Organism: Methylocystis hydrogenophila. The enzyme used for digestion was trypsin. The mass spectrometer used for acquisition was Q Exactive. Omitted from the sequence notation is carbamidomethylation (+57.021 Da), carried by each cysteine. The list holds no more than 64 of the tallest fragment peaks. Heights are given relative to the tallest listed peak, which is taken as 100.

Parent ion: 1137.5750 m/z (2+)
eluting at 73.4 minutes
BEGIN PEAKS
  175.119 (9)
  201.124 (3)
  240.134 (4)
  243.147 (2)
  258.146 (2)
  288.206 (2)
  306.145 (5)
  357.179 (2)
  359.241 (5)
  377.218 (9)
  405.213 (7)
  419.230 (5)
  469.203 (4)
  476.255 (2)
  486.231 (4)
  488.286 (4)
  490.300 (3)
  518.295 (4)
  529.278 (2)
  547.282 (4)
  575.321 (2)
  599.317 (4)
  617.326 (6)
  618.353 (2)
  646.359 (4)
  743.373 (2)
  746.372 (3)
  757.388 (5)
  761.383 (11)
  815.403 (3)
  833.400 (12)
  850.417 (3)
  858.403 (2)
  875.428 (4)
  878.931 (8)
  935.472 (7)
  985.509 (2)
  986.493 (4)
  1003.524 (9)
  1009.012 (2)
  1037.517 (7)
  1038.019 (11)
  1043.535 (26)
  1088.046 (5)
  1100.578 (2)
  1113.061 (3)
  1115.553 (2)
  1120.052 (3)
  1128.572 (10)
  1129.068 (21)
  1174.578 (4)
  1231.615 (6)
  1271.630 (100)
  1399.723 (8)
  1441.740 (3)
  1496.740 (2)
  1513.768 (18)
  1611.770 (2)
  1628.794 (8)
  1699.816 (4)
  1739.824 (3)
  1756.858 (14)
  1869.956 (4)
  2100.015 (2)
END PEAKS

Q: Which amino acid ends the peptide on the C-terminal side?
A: Arginine (R)

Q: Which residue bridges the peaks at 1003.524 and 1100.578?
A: The two peaks differ by 97.054; this matches proline (P), residue mass 97.053.

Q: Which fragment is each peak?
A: y1+ +R (175.12); y2+ +L (288.21); y3+ +A (359.24); y4+ +E (488.29); y5+ +E (617.33); y6+ +E (746.37); y7+ +S (833.40); y9+ +PI (1043.54); y10+ +M (1174.58); y11+ +P (1271.63); y12+ +K (1399.72); y13+ +N (1513.77); y13++ (757.39); y14+ +D (1628.79); y15+ +A (1699.82); y15++ (850.42); y16+ +G (1756.86); y16++ (878.93); y17+ +L (1869.96); y17++ (935.47); y18++ +F (1009.01); y19++ +G (1037.52); y20++ +T (1088.05); b2+ +VT (201.12); b3+ +G (258.15); b4+ +F (405.21); b5+ +L (518.30); b6+ +G (575.32); b7+ +A (646.36); b8+ +D (761.38); b9+ +N (875.43); b10+ +K (1003.52); b11+ +P (1100.58); b12+ +M (1231.62); b14+ +PI (1441.74); b20+ (2100.02); y5-H2O+ (599.32); y13-NH3+ (1496.74); y14-NH3+ (1611.77); y16-NH3+ (1739.82); b3-H2O+ (240.13); b8-H2O+ (743.37); b9-NH3+ (858.40); b10-H2O+ (985.51); b10-NH3+ (986.49); a4+ (377.22); a5+ (490.30); parent-H2O++ (1128.57); parent-NH3++ (1129.07); NK internal (243.15); TGF internal (306.15); LGAD internal (357.18); TGFL internal (419.23); y19++ 13C (1038.02)

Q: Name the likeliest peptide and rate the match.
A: VTGFLGADNKPMPISEEEALR
Estimated probability: 0.99
Next best: none

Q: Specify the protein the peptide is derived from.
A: Transcription termination/antitermination protein NusG (nusG, A0A3G8M896, Methylocystis rosea), residues 85 to 105.